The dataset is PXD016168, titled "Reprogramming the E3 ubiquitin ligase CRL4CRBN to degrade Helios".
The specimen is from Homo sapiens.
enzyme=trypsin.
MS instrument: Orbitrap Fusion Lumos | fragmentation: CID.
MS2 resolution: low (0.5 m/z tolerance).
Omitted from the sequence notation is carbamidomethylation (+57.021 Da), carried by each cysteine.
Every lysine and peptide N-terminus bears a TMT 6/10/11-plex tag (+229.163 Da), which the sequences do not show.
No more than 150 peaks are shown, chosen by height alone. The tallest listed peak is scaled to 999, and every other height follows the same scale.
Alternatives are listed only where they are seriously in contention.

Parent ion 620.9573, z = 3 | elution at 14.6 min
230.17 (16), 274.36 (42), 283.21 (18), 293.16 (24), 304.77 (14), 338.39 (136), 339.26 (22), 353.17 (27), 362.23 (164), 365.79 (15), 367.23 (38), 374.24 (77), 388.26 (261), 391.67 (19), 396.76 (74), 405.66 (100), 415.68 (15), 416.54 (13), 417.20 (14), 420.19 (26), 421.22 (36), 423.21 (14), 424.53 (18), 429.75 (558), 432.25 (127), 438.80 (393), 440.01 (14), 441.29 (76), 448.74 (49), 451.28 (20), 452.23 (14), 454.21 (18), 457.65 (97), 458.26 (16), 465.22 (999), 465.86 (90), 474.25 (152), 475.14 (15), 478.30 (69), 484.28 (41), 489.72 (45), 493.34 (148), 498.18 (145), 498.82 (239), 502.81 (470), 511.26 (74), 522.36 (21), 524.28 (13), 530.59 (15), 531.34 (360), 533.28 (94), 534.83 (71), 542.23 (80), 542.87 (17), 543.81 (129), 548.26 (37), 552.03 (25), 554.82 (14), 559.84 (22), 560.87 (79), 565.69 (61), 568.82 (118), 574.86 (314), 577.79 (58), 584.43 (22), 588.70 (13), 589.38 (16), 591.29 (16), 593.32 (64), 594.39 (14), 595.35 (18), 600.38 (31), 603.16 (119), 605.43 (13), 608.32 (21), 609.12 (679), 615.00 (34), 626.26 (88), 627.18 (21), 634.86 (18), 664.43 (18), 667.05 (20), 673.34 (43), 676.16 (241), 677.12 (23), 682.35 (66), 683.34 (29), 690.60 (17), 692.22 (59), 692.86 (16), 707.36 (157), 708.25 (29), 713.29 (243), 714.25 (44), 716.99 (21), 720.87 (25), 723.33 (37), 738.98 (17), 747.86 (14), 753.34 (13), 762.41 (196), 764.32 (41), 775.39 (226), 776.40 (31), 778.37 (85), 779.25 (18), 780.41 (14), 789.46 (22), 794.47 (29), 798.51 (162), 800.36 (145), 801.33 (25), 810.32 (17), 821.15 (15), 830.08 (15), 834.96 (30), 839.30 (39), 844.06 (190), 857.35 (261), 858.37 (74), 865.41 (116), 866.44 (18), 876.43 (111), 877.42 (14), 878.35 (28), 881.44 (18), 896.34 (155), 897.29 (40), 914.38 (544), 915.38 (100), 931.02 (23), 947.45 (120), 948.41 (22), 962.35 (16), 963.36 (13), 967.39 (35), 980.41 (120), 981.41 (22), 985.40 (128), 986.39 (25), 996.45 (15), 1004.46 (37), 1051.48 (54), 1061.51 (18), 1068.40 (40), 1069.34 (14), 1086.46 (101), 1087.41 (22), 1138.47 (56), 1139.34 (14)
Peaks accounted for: y3 +CYR 498.18, y4 +Q 626.26, y5 +S 713.29, y6 +S 800.36, y7 +G 857.35, y8 +G 914.38, y8++ 457.65, y9 +A 985.40, y9++ 493.34, y10 +T 1086.46, y10++ 543.81, y11++ +V 593.32, b2 +SA 388.26, b3 +C 548.26, b5 +QV 775.39, b6 +T 876.43, b6++ 438.80, b7 +A 947.45, b7++ 474.25, b8 +G 1004.46, b8++ 502.81, b9++ +G 531.34, b10++ +S 574.86, b12++ +SQ 682.35, b13++ +C 762.41, b14++ +Y 844.06, y8-H2O 896.34, b7-H2O++ 465.22, y4 isotope 627.18, y5 isotope 714.25, b5 isotope 776.40, y6 isotope 801.33, b6 isotope 877.42, y8-H2O isotope 897.29, y8 isotope 915.38, b7 isotope 948.41, y9 isotope 986.39, y10 isotope 1087.41
Best hit: SACQVTAGGSSQCYR
Estimated confidence: 0.99
Modified residues: only the fixed ones
Molecular formula: C71[13C]4H122N23[15N]O27S2
Precursor error: +2.3 ppm
Explained intensity: 52%
Backbone bonds with an ion: 13 of 14
From protein: Transcription termination factor 2 (TTF2, Q9UNY4)
Protein positions: 510-524
Organism: Homo sapiens
Neutral mass: 1859.850 Da
Residues whose order the peaks leave open: S1-A2